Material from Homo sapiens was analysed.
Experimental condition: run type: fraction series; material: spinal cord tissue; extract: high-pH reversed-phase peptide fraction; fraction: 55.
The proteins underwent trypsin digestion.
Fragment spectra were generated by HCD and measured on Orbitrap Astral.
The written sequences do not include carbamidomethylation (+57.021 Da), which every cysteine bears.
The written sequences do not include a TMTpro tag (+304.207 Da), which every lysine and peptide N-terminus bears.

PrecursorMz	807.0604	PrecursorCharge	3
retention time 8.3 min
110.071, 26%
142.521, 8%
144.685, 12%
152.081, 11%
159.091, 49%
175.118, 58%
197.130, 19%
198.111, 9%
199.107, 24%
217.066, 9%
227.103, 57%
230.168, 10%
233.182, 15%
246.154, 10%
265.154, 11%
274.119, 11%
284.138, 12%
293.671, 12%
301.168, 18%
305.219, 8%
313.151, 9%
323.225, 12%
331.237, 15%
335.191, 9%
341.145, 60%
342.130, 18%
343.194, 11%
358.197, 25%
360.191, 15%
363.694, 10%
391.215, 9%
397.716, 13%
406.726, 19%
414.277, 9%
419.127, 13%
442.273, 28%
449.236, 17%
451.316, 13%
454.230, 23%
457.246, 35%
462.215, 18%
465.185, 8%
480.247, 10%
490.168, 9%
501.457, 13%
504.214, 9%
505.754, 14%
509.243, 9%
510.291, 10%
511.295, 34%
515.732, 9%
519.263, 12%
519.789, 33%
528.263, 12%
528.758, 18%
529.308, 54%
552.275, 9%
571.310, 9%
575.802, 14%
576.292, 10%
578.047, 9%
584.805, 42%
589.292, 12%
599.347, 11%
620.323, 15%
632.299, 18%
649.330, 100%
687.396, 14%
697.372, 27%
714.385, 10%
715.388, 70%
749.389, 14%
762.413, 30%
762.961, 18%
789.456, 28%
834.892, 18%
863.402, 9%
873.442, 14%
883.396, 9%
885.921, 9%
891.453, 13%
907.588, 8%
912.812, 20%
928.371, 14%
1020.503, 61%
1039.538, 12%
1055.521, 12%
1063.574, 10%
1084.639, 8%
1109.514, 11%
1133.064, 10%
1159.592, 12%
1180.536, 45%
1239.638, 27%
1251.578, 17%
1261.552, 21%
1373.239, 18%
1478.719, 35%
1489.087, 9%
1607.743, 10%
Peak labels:
| m/z | ion |
|---|---|
| 175.12 | y1 |
| 552.28 | y4 |
| 649.33 | y5 |
| 762.41 | y6 |
| 891.45 | y7 |
| 1020.50 | y8 |
| 1180.54 | y9 |
| 1251.58 | y10 |
| 1478.72 | y12 |
| 1607.74 | y13 |
| 442.27 | b1 |
| 529.31 | b2 |
| 265.15 | b2++ |
| 715.39 | b3 |
| 358.20 | b3++ |
| 406.73 | b4++ |
| 1055.52 | b6 |
| 528.26 | b6++ |
| 584.81 | b7++ |
| 1239.64 | b8 |
| 620.32 | b8++ |
| 885.92 | b12++ |
| 632.30 | y5-NH3 |
| 873.44 | y7-H2O |
| 511.30 | b2-H2O |
| 697.37 | b3-H2O |
| 397.72 | b4-H2O++ |
| 519.26 | b6-H2O++ |
| 575.80 | b7-H2O++ |
| 576.29 | b7-NH3++ |
| 414.28 | a1 |
| 687.40 | a3 |
| 197.13 | internal-PV |
| 199.11 | internal-PE-CO |
| 227.10 | internal-PE |
| 274.12 | internal-SW |
| 284.14 | internal-WP |
| 341.15 | internal-PEN |
| 360.19 | internal-PVY |
| 454.23 | internal-PENL |
| 110.07 | H immonium |
| 159.09 | W immonium |
Call: HSWPENLACEELPVYDR
Chance of being right: 99%
Chemical formula: C101[13C]7H160N26[15N]2O33S; Error: -0.2 ppm; Bonds covered: 14 of 16; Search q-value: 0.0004; Source protein: Secreted frizzled-related protein 3 (FRZB, Q92765); Protein's organism: Homo sapiens; Neutral mass: 2418.159 Da; Residues whose order the peaks leave open: V14-D16